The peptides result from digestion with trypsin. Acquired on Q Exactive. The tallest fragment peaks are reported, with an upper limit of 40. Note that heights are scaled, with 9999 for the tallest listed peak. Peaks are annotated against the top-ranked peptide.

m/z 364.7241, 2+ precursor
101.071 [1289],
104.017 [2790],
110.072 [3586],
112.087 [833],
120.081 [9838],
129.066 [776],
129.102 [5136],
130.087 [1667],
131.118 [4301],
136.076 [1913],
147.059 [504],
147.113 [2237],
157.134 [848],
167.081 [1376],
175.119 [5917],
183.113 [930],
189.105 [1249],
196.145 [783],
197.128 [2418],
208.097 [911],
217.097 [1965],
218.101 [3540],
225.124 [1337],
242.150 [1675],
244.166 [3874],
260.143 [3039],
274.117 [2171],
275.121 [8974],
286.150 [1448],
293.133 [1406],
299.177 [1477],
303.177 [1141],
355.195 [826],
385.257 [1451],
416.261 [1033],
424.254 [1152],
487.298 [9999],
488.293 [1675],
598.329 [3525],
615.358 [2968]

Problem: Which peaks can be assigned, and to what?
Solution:
487.298: y5
175.119: y1
598.329: y6-NH3
615.358: y6
242.150: b2
286.150: y3-NH3
225.124: b2-NH3
101.071: imm. Q
303.177: y3
416.261: y4
112.087: imm. R-NH3

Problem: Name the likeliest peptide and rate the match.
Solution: LQALGAR [0.90]